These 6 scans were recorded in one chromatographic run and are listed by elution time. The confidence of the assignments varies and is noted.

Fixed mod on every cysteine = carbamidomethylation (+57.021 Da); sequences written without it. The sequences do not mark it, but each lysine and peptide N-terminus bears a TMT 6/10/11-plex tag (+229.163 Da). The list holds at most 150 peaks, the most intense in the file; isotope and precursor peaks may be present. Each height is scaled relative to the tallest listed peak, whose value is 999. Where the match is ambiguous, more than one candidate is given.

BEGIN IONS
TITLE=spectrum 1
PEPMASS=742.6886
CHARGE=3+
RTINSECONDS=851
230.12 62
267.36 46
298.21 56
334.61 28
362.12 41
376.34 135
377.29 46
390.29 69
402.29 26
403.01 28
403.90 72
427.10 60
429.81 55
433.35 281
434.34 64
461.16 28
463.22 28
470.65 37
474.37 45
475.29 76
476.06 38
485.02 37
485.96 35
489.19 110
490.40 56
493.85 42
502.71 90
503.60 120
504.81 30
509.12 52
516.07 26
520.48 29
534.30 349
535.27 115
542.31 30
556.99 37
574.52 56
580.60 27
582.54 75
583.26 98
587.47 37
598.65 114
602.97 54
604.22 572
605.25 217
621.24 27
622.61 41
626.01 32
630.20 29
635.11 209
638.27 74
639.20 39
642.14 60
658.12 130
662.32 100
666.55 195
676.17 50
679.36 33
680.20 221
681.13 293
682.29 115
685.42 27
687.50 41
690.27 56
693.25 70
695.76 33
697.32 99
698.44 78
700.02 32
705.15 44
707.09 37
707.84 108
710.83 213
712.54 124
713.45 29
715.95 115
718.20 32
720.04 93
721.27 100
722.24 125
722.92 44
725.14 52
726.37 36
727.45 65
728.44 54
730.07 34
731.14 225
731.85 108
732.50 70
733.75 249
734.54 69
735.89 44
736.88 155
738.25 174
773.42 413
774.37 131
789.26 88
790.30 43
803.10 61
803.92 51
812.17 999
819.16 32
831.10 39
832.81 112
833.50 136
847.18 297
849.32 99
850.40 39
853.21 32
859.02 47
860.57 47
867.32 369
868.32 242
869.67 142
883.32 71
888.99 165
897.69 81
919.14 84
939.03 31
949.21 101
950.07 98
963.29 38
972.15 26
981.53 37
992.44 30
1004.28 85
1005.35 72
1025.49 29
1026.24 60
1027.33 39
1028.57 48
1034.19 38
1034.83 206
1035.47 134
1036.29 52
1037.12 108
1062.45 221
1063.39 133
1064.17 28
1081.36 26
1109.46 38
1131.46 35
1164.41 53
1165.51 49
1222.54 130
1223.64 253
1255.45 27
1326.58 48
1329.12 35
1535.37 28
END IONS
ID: CVN(deam)GQCICHEGFTGK
ID confidence: confident, 98%
Mods: deamidation on N3
Chemical formula: C87[13C]8H150N24[15N]2O29S3
Intensity explained: 47%
Bonds covered: 13 of 14
Species: Mus musculus
Peak assignments: 376.34: y1, 433.35: y2, 534.30: y3, 681.13: y4, 738.25: y5, 867.32: y6, 502.71: y7++, 1164.41: y8, 583.26: y8++, 812.17: y12++, 869.67: y13++, 919.14: y14++, 390.29: b1, 489.19: b2, 604.22: b3, 789.26: b5, 949.21: b6, 1062.45: b7, 1222.54: b8, 680.20: b9++, 773.42: b11++, 847.18: b12++, 897.69: b13++, 721.27: y5-NH3, 849.32: y6-H2O, 362.12: a1, 736.88: p-H2O+++, 377.29: y1 iso1, 535.27: y3 iso1, 605.25: b3 iso1, 682.29: y4 iso1, 790.30: b5 iso1, 868.32: y6 iso1, 1063.39: b7 iso1, 1165.51: y8 iso1

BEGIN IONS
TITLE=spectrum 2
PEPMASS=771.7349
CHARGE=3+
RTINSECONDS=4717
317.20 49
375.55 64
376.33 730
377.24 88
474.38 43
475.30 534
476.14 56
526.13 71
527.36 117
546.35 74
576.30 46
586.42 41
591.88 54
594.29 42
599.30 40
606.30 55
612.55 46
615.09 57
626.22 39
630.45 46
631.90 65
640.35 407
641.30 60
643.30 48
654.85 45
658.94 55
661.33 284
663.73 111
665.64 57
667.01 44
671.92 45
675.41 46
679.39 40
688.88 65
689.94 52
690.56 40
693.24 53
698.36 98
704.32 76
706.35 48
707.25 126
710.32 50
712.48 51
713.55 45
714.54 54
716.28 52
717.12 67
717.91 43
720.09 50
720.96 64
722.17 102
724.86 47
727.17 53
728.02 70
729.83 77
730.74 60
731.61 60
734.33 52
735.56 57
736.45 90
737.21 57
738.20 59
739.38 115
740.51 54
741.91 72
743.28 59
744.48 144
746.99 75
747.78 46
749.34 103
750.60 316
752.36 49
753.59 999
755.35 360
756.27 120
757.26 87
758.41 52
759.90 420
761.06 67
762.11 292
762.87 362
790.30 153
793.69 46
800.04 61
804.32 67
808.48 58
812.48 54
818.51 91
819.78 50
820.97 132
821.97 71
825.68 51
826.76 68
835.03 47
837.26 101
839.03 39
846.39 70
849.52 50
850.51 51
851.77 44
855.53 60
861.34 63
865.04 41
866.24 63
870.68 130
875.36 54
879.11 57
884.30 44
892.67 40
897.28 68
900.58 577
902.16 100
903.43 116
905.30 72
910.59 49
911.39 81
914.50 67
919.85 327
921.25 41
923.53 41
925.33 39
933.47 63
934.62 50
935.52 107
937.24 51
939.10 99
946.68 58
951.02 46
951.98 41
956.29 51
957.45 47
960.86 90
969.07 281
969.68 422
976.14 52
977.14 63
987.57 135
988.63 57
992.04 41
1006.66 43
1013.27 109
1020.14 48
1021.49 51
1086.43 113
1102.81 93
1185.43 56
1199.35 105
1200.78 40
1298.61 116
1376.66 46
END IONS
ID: SPLIIFSDCNM(ox)EN(deam)AVK
ID confidence: confident, 98%
Mods: oxidation on M11 and deamidation on N13
Chemical formula: C95[13C]8H167N21[15N]2O32S2
Intensity explained: 39%
Bonds covered: 11 of 15
Species: Mus musculus
Peak assignments: 376.33: y1, 475.30: y2, 546.35: y3, 661.33: y4, 790.30: y5, 663.73: y9++, 707.25: y10++, 837.26: y12++, 317.20: b1, 527.36: b3, 640.35: b4, 900.58: b6, 987.57: b7, 1376.66: b10, 762.87: b11++, 919.85: b14++, 969.68: b15++, 698.36: y10-H2O++, 753.59: b5 or b11-H2O++, 377.24: y1 iso1, 476.14: y2 iso1, 641.30: b4 iso1, 988.63: b7 iso1

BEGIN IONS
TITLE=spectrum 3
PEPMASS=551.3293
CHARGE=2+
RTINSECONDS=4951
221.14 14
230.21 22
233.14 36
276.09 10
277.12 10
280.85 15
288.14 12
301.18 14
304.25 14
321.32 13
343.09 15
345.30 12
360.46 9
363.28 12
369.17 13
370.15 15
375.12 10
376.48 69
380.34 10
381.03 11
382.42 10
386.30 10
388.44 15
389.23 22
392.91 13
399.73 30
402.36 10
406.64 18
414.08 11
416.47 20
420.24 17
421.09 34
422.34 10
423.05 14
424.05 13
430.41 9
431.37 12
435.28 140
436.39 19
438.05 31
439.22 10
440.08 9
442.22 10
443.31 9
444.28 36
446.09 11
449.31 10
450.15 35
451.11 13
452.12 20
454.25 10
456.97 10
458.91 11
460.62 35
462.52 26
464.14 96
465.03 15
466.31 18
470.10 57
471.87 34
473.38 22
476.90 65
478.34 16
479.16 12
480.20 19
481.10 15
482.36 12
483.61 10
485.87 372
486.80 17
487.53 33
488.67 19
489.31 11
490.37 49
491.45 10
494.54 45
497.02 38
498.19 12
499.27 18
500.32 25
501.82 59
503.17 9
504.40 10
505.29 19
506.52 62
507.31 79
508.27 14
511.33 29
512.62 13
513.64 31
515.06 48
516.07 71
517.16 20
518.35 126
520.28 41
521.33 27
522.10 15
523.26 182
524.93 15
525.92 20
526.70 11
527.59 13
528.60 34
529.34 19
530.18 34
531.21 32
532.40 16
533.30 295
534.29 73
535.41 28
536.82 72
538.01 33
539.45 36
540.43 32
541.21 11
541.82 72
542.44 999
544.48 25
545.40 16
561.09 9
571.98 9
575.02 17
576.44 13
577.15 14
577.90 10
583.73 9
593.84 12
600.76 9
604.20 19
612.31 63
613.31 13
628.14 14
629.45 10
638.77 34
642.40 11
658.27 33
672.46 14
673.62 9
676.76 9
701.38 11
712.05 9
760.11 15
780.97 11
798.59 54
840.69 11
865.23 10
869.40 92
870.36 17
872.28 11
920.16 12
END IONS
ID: TIPAWATL
ID confidence: fairly confident, 95%
Mods: only the fixed ones
Chemical formula: C50[13C]4H85N10[15N]O13
Intensity explained: 27%
Bonds covered: 4 of 7
Species: Mus musculus
Peak assignments: 233.14: y2, 490.37: y4, 444.28: b2, 798.59: b5, 869.40: b6, 523.26: b3-H2O, 542.44: p-H2O++, 491.45: y4 iso1, 870.36: b6 iso1

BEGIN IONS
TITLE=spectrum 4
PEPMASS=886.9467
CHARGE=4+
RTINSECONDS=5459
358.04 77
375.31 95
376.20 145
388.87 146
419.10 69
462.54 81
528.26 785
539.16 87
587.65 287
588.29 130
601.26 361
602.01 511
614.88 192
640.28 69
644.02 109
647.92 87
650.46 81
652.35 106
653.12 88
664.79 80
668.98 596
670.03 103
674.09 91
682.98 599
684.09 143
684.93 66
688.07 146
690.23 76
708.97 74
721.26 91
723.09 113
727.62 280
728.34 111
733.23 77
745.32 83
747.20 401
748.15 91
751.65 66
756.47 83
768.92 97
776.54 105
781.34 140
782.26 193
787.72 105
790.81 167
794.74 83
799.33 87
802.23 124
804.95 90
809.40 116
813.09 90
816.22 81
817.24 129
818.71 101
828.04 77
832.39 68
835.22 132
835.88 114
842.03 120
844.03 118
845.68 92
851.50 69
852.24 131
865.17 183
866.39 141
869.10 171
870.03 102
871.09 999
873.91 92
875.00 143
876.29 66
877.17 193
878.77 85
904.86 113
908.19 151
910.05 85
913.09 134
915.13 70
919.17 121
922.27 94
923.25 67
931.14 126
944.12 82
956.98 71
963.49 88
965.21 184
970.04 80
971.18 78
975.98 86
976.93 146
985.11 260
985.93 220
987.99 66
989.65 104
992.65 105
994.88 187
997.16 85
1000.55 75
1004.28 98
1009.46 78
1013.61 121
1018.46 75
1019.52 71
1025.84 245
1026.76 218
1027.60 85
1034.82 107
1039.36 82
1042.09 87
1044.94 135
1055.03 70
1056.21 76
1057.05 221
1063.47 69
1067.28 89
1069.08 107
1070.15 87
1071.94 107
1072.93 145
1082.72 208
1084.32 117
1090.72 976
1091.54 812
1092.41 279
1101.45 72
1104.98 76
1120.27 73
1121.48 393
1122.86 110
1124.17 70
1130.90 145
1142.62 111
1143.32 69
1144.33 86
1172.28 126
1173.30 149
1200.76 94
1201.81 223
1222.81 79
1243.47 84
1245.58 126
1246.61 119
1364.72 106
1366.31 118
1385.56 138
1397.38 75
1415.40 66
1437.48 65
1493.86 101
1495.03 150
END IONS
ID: QPIAHYDFYPNGGSFQPGCHFLELYK via the M+1 peak
ID confidence: confident, 98%
Mods: only the fixed ones
Chemical formula: C161[13C]8H237N37[15N]2O43S
Intensity explained: 21%
Bonds covered: 12 of 25
Species: Mus musculus
Peak assignments: 376.20: y1, 539.16: y2, 652.35: y3, 781.34: y4, 747.20: y10++, 985.11: y15++, 1042.09: y16++, 1090.72: y17++, 1172.28: y18++, 1245.58: y19++, 776.54: b5, 388.87: b5++, 528.26: b7++, 601.26: b8++, 1364.72: b9, 682.98: b9++, 845.68: b13++

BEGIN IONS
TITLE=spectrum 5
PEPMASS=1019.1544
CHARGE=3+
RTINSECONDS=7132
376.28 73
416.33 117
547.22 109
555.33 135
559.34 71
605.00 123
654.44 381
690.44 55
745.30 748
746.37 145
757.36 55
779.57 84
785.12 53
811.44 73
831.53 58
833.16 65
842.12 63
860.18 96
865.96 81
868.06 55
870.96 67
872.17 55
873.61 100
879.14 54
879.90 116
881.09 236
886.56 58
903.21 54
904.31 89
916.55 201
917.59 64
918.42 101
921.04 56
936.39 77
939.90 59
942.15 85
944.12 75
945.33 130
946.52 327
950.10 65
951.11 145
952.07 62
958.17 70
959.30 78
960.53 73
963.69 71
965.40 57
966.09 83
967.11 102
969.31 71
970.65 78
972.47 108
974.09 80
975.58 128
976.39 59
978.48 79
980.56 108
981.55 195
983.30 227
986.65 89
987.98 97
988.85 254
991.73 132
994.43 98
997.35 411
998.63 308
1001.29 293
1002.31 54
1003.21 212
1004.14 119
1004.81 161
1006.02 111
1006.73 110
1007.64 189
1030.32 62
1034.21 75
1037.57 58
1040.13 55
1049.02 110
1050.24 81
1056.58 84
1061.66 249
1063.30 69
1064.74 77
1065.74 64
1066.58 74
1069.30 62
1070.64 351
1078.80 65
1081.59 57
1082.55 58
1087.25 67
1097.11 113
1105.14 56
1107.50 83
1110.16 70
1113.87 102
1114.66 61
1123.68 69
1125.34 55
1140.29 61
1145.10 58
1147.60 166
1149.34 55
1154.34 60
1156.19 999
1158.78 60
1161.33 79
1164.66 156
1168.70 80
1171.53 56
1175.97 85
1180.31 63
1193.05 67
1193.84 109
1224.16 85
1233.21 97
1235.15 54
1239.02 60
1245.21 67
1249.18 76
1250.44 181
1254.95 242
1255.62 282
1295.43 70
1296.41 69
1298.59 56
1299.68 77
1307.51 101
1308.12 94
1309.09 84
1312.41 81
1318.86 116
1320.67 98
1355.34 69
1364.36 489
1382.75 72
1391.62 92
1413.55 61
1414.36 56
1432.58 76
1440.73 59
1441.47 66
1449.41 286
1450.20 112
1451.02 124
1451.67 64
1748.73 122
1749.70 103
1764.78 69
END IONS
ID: no reliable match

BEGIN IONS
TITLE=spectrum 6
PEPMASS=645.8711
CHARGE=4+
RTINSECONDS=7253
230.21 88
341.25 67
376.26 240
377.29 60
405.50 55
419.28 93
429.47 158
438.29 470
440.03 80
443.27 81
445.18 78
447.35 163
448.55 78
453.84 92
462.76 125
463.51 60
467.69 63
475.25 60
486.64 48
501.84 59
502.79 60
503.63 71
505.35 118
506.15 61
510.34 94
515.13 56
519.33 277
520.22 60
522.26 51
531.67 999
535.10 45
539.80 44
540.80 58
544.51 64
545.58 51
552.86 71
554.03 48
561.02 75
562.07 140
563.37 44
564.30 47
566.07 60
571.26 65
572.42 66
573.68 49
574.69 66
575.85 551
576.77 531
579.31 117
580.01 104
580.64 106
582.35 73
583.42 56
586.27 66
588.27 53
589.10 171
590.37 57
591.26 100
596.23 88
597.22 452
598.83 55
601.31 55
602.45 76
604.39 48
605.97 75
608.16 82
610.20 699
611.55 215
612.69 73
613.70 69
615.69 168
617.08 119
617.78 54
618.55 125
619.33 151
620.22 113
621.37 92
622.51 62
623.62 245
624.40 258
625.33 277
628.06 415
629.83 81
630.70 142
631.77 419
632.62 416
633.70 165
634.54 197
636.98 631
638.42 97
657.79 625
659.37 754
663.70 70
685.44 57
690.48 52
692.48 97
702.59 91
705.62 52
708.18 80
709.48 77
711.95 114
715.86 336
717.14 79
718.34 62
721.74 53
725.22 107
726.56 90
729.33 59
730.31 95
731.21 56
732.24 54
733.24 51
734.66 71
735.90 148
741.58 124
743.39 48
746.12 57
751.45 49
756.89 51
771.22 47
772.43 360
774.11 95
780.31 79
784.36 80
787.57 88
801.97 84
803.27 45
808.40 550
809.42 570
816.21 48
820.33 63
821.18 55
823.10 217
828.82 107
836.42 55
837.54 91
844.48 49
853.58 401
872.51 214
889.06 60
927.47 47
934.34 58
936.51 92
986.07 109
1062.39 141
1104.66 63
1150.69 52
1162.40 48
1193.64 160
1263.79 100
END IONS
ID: RPILQSLLLPVMDQDYAK plus a sodium ion in place of a proton (+21.982 Da), site not determined
ID confidence: fairly confident, 90%
Species: Mus musculus
Peak assignments: 376.26: y1, 447.35: y2, 610.20: y3, 438.29: y5++, 659.37: y9++, 715.86: y10++, 772.43: y11++, 828.82: y12++, 872.51: y13++, 936.51: y14++, 596.23: b3, 709.48: b4, 837.54: b5, 419.28: b5++, 462.76: b6++, 519.33: b7++, 1150.69: b8, 575.85: b8++, 1263.79: b9, 853.58: b13++, 986.07: b15++, 579.31: b3-NH3, 692.48: b4-NH3, 623.62: b9-H2O++, 730.31: y4-NH3 or b11++, 377.29: y1 iso1

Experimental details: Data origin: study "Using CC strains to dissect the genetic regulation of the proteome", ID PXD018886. The specimen is from Mus musculus. Liver proteomes from male and female mice of 58 Collaborative Cross inbred strains were profiled to study genetic and sex regulation of protein abundance and map protein QTLs. Samples were multiplexed in twelve TMT11plex sets with a pooled reference channel, each fractionated before LC-MS/MS. The sample: material: liver; strain: Collaborative Cross inbred strains (mixed); mixed: 10 Collaborative Cross mice of both sexes plus pooled reference channel. Enzyme: trypsin. For these measurements the instrument was Orbitrap Fusion Lumos and fragmentation was done by CID. MS2 resolution: low (0.5 m/z tolerance).